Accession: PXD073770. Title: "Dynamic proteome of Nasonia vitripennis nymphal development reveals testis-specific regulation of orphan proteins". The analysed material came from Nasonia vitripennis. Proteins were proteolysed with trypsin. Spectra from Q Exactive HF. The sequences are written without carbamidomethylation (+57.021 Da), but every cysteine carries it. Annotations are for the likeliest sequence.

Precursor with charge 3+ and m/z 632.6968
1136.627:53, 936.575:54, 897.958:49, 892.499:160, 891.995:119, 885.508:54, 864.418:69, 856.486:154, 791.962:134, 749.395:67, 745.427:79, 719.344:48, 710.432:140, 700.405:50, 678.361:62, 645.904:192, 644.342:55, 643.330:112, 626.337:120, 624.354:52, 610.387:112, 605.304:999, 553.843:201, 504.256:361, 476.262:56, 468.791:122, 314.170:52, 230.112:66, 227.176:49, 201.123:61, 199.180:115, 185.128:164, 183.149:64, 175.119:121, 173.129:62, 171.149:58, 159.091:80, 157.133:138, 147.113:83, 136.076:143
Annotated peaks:
  175.119 y1
  936.575 y9
  468.791 y9++
  553.843 y11++
  610.387 y12++
  645.904 y13++
  710.432 y14++
  791.962 y15++
  856.486 y16++
  891.995 y17++
  185.128 b2
  314.170 b3
  157.133 a2
  136.076 imm(Y)
  892.499 y17++ M+1
Rank 1: IAEYEAIGIPGGPIAIRR, confident
Modifications: none; Calculated mass: 1895.0629 Da; Share of listed intensity explained: 41%; Bonds covered: 9 of 17; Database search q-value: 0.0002; From protein: Mitotic spindle assembly checkpoint protein MAD1 (A0A7M7Q9J7); Neutral mass: 1895.069 Da